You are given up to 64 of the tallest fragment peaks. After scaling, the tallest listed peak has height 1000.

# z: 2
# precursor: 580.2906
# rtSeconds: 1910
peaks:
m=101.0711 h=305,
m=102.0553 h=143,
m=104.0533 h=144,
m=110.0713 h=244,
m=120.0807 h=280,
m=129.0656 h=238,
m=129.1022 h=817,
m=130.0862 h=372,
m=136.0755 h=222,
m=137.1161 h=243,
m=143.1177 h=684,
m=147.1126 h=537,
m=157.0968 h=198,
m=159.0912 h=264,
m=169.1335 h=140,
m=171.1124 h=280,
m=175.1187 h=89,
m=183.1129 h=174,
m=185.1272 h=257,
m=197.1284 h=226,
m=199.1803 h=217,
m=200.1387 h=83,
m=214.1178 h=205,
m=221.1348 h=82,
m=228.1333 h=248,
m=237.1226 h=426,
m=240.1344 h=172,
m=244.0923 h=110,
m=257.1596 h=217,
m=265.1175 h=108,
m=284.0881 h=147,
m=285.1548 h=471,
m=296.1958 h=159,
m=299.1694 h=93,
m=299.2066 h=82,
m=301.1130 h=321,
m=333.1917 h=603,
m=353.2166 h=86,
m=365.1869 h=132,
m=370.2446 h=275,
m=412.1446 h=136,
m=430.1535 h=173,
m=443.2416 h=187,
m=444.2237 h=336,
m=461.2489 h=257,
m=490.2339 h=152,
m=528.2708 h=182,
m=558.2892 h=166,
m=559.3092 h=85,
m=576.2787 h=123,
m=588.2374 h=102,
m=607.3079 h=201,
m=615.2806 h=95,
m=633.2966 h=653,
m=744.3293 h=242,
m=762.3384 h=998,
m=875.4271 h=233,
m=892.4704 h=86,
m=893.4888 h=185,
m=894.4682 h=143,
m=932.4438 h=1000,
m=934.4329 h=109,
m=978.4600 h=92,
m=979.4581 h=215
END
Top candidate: AGVGIEGDQWK [0.99]
Modified residues: none; Chemical formula: C51H78N14O17; Calculated mass: 1158.5669 Da; Error: -0.2 ppm; Explained intensity: 64%; Cleavages seen: 9 of 10; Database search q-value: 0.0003; Taxon: Homo sapiens; Stretches of unproven order: A1-G2
Marked peaks: 101.0711 a_2, 102.0553 immonium E, 129.0656 b_2, 129.1022 y_1-18, 130.0862 y_1-17, 143.1177 GI-28 internal, 147.1126 y_1, 157.0968 GV internal, 159.0912 immonium W, 171.1124 GI internal, 200.1387 a_3, 214.1178 GVG internal, 228.1333 b_3, 244.0923 DQ internal, 257.1596 a_4, 285.1548 b_4, 301.1130 GDQ internal, 333.1917 y_2, 430.1535 EGDQ internal, 443.2416 y_3-18, 444.2237 y_3-17, 461.2489 y_3, 576.2787 y_4, 615.2806 y_5-18, 633.2966 y_5, 744.3293 y_6-18, 762.3384 y_6, 875.4271 y_7, 932.4438 y_8

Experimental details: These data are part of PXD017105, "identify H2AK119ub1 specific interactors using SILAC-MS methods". The sample was taken from Homo sapiens. Recorded for this sample: strain: HEK293T; material: nuclear extract pull-down; extract: mononucleosome pull-down, in-gel digest; bait: H2AK119ub1 mononucleosome and unmodified H2A mononucleosome mixed. The protease here was trypsin. Instrument: Q Exactive, HCD.